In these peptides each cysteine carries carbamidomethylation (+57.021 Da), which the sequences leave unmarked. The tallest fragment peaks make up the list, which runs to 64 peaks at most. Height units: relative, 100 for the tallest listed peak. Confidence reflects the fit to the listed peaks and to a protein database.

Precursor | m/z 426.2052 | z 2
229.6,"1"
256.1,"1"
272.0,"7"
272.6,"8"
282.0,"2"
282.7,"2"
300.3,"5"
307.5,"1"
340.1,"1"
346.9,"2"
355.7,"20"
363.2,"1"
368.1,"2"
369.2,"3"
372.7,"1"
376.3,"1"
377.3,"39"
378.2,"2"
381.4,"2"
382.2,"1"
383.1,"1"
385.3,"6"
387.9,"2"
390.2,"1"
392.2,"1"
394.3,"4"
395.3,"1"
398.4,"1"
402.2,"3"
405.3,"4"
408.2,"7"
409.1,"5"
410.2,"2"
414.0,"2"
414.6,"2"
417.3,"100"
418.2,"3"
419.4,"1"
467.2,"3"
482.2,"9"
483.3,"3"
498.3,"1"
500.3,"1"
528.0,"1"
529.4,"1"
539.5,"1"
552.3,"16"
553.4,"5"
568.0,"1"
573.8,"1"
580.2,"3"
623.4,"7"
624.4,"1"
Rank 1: DLAS(+79.97)LPR
Posterior probability: 95%
Competing matches: none close
Mods: phosphorylation on S4; Elemental formula: C33H59N10O14P; Theoretical neutral mass: 850.3950 Da; Precursor mass error: +1.0 ppm; Matched intensity: 65%; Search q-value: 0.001; From protein: Uncharacterized protein (Gm19929, Q3UVT6); Residues: 92-98; Protein's organism: Mus musculus; Observed mass: 850.396 Da; Order taken from the database: D1-L2, P6-R7
Peaks accounted for:
| m/z | ion |
|---|---|
| 300.3 | b_3 |
| 369.2 | b_4-H3PO4 |
| 377.3 | precursor-H3PO4^2 |
| 385.3 | y_3 |
| 417.3 | precursor-H2O^2 |
| 467.2 | b_4 |
| 482.2 | b_5-H3PO4 |
| 483.3 | b_5-H3PO4+i |
| 552.3 | y_4 |
| 553.4 | y_4+i |
| 580.2 | b_5 |
| 623.4 | y_5 |
| 624.4 | y_5+i |

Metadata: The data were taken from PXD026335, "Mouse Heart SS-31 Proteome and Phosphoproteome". Biological source: Mus musculus. Hearts ground in liquid nitrogen, lysed in 8 M urea, reduced, alkylated and trypsin-digested, then desalted on tC18. Phosphopeptides enriched by Fe-IMAC; nanoLC C18 90 min gradient on an Orbitrap Velos, top-20 CID data-dependent acquisition. Digestion of the proteins employed trypsin. Precursors were fragmented using CID. MS2 resolution: low (0.5 m/z tolerance).